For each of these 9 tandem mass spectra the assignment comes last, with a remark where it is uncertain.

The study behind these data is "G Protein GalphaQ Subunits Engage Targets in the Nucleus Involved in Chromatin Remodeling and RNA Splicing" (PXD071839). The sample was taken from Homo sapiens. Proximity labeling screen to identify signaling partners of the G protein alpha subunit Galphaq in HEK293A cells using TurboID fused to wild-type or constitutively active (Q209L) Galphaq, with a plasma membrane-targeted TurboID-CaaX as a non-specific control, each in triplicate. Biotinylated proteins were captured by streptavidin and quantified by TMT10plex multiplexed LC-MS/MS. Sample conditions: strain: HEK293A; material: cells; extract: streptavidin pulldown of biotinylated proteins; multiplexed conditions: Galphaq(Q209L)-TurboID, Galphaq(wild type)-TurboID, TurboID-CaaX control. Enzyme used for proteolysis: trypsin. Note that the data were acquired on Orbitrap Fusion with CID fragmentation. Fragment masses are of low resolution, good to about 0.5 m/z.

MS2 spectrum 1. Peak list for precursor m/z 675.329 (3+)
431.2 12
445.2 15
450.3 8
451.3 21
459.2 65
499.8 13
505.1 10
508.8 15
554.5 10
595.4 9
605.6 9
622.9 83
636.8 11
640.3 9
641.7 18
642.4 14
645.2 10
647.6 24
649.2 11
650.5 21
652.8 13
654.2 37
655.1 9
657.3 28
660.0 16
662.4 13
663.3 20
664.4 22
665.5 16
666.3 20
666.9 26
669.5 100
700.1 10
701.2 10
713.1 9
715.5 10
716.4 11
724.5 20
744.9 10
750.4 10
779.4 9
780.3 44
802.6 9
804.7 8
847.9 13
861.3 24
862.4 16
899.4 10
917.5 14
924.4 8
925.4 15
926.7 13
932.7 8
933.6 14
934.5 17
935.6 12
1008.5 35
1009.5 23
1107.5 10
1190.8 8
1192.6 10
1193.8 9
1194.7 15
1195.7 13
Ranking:
  (tmtpro)-LSC(cam)N(deam)HVFHEFC(cam)IR (95%)
Theoretical neutral mass: 2022.9729 Da
Share of listed intensity explained: 44%
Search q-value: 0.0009
Ions assigned:
ion	m/z
y4	595.4
y5	724.5
y6	861.3
y7	1008.5
y8	1107.5
y8^2+	554.5
y9^2+	622.9
b4	780.3
b5	917.5
b5^2+	459.2
b6^2+	508.8
b9^2+	715.5
b12^2+	925.4
y6^2+ or y3-17	431.2
precursor-18^3+	669.5
y6 iso1	862.4
y7 iso1	1009.5

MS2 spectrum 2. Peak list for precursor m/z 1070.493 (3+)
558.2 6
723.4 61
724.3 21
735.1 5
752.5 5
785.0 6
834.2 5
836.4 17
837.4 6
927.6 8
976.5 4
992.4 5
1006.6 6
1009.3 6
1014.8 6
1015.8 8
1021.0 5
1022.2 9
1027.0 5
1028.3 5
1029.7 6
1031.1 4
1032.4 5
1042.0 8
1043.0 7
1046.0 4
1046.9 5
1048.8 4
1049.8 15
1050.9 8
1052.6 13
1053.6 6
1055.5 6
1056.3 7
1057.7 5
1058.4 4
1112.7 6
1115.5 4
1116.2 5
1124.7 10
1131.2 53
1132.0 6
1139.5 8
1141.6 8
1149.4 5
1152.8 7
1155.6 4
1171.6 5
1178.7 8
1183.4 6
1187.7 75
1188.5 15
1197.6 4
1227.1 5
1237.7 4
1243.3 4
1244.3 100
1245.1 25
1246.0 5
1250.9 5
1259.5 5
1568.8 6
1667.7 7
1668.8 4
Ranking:
  (tmtpro)-ALMDEEDMDDVVDADEYLIPQQGFF (90%)
Theoretical neutral mass: 3208.4429 Da
Share of listed intensity explained: 54%
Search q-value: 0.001
Organism: Homo sapiens
Ions assigned:
ion	m/z
y6	723.4
y7	836.4
y9	1112.7
b11	1568.8
b12	1667.7
b14^2+	927.6
b16^2+	1049.8
b17^2+	1131.2
b18^2+	1187.7
b19^2+	1244.3
y6 iso1	724.3
y7 iso1	837.4
b12 iso1	1668.8

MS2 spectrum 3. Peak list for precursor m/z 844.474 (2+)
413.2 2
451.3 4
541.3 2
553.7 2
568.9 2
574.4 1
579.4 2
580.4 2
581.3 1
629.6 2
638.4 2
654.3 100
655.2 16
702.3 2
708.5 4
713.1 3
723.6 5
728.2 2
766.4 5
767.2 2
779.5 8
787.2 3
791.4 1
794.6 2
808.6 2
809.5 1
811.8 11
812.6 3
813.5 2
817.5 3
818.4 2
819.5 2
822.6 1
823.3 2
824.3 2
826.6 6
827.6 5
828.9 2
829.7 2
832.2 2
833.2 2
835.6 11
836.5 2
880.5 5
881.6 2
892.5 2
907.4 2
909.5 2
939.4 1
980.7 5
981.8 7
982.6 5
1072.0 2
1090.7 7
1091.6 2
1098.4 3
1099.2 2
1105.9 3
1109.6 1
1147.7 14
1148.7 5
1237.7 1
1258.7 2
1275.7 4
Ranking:
  NQGLQGPLTAEQK(tmtpro) (99%)
Theoretical neutral mass: 1686.9225 Da
Share of listed intensity explained: 24%
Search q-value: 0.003
Organism: Homo sapiens
Ions assigned:
ion	m/z
y1	451.3
y2	579.4
y3	708.5
y4	779.5
y5	880.5
y7	1090.7
y8	1147.7
y9	1275.7
y9^2+	638.4
y11^2+	723.6
b5	541.3
precursor-18^2+	835.6
y5 iso1	881.6
y8 iso1	1148.7

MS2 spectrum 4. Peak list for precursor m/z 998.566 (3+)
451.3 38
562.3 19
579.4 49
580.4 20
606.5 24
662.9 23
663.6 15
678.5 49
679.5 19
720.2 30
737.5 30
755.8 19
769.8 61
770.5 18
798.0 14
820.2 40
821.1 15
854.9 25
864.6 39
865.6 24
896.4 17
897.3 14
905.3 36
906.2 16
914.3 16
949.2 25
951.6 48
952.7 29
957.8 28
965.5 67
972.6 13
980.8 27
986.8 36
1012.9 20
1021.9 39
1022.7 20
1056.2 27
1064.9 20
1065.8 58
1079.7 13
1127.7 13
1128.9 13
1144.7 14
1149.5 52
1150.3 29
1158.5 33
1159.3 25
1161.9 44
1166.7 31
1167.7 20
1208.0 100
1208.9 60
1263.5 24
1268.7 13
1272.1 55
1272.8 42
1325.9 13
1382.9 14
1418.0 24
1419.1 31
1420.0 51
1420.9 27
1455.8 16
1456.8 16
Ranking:
  (tmtpro)-K(tmtpro)PTEFIGGVTSTSQ(deam)SWVQK(tmtpro) (65%)
  something else (35%)
Ions assigned:
ion	m/z
y1	451.3
y2	579.4
y3	678.5
y4	864.6
y5	951.6
y7	1167.7
y8	1268.7
y15^2+	965.5
b1	737.5
b5^2+	606.5
b6^2+	662.9
b9^2+	769.8
b10^2+	820.2
b12^2+	914.3
b13^2+	957.8
b15^2+	1065.8
b16^2+	1158.5
b17^2+	1208.0
b18^2+	1272.1
y12-18^2+	798.0
b8^2+ or y10-18^2+	720.2
y2 iso1	580.4
y3 iso1	679.5
y4 iso1	865.6
y5 iso1	952.7

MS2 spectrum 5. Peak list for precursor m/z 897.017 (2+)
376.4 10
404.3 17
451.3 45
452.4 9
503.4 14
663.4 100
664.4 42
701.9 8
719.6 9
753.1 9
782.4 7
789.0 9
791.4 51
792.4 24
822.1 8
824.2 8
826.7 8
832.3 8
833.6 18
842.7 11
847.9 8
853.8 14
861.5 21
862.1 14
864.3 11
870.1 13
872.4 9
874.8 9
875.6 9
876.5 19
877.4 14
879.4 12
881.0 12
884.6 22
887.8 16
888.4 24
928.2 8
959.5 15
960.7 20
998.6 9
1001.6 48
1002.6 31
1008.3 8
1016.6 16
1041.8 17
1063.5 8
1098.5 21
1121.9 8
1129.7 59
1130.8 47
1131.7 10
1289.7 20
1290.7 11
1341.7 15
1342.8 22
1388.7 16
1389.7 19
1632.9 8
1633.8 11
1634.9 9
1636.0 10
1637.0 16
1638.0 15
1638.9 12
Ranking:
  (tmtpro)-VVC(cam)QPAGLPDK(tmtpro) selected as M+1 (99%)
Theoretical neutral mass: 1791.0210 Da
Share of listed intensity explained: 53%
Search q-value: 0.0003
Organism: Homo sapiens
Ions assigned:
ion	m/z
y1	451.3
y5	833.6
y7	1001.6
y8	1129.7
y9	1289.7
y10	1388.7
b1	404.3
b2	503.4
b4	791.4
b5	888.4
b6	959.5
b7	1016.6
b10	1341.7
b7-18	998.6
a1	376.4
y3 or b3	663.4
precursor-18^2+	887.8
y1 iso1	452.4
b4 iso1	792.4
y7 iso1	1002.6
y8 iso1	1130.8
y9 iso1	1290.7

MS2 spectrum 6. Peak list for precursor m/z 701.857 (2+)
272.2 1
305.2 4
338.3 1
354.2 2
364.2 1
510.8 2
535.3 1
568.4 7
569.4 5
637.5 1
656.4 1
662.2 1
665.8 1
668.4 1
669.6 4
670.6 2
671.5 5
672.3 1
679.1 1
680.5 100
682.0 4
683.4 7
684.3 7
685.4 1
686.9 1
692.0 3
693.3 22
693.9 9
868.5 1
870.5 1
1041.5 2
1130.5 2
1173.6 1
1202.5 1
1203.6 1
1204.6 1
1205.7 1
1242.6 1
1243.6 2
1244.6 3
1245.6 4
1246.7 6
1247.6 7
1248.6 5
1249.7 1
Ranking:
  (tmtpro)-GGSGGSYGRGSR selected as M+1 (30%)
  something else (70%)
Ions assigned:
ion	m/z
precursor-17^2+	693.3

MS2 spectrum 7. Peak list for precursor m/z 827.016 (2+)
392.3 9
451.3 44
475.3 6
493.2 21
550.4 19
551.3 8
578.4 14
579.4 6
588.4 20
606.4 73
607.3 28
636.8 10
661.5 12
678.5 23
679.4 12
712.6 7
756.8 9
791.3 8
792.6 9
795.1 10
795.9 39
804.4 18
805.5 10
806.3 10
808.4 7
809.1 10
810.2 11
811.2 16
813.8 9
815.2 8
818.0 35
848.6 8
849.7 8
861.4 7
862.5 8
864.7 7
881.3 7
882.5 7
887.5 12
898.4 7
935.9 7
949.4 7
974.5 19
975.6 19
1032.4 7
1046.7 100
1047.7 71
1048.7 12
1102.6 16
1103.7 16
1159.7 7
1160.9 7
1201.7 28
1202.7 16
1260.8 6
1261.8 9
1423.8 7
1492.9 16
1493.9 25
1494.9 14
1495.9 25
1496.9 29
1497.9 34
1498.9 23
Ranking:
  (tmtpro)-STLPTGIQVK(tmtpro) selected as M+1 (98%)
Theoretical neutral mass: 1651.0166 Da
Share of listed intensity explained: 54%
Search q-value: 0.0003
Organism: Homo sapiens
Ions assigned:
ion	m/z
y1	451.3
y2	550.4
y3	678.5
y5	848.6
y7	1046.7
y8	1159.7
y9	1260.8
b1	392.3
b2	493.2
b3	606.4
b5	804.4
b6	861.4
b7	974.5
b8	1102.6
b9	1201.7
y3-17	661.5
b2-18	475.3
b3-18	588.4
a3	578.4
y2 iso1	551.3
b3 iso1	607.3
y3 iso1	679.4
b5 iso1	805.5
y7 iso1	1047.7
b9 iso1	1202.7

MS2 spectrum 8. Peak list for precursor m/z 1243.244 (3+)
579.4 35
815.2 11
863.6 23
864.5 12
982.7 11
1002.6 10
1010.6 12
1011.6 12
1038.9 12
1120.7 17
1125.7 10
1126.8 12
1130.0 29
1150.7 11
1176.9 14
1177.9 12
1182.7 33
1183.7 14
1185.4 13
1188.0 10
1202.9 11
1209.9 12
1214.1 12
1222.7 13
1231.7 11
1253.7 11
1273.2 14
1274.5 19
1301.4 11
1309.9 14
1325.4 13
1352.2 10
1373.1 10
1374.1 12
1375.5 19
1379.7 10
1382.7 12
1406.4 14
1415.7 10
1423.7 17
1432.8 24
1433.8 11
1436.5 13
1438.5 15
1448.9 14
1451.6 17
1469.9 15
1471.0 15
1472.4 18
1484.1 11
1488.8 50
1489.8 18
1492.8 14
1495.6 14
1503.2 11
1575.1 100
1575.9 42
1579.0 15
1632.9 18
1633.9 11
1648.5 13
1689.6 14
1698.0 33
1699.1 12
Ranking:
  (tmtpro)-SSMQSGSSMSTIGSMMSIYSEAGDFGNIFVTGR selected as M+1 (80%)
  something else (20%)
Ions assigned:
ion	m/z
y5	579.4
y8	863.6
y9	1010.6
y10	1125.7
y11	1182.7
y12	1253.7
y13	1382.7
y14	1469.9
y22^2+	1176.9
y26^2+	1379.7
y29^2+	1495.6
b10	1274.5
b12	1488.8
b19^2+	1130.0
b22^2+	1273.2
b25^2+	1432.8
b28^2+	1575.1
b29^2+	1648.5
b30^2+	1698.0
y18^2+ or b17-18^2+	982.7
y15 or b14	1632.9
y8 iso1	864.5
y11 iso1	1183.7
b12 iso1	1489.8

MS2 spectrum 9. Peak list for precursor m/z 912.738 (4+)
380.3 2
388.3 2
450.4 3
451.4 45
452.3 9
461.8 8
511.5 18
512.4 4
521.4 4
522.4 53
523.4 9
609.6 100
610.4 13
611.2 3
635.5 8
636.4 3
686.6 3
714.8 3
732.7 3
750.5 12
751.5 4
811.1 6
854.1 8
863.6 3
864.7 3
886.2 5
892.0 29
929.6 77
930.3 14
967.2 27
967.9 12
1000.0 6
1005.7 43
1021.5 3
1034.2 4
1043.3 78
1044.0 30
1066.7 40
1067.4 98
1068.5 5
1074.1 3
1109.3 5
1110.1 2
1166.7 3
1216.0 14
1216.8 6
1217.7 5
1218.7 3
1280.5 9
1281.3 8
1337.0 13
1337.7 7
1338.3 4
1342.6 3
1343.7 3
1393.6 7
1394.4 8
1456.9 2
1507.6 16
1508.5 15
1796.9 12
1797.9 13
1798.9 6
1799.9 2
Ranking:
  (tmtpro)-MADHYVPVPGGPNN(deam)NNYANVELILDIAK(tmtpro) (20%)
  (tmtpro)-MADHYVPVPGGPNNNN(deam)YANVELILDIAK(tmtpro) (20%)
  (tmtpro)-MADHYVPVPGGPNNN(deam)NYANVELILDIAK(tmtpro) (20%)
  (tmtpro)-MADHYVPVPGGPN(deam)NNNYANVELILDIAK(tmtpro) (20%)
  something else (20%)
Localization is not certain.
Ions assigned under the best match:
ion	m/z
y1	451.4
y2	522.4
y3	635.5
y4	750.5
y5	863.6
b4^2+	380.3
b5^2+	461.8
b6	1021.5
b6^2+	511.5
b8^2+	609.6
b10^2+	686.6
b11^2+	714.8
b18^2+	1109.3
b21^2+	1280.5
b22^2+	1337.0
b25^2+	1507.6
a10	1343.7
y20^2+ or b20^2+	1216.0
y1 iso1	452.3
y2 iso1	523.4
y3 iso1	636.4
y4 iso1	751.5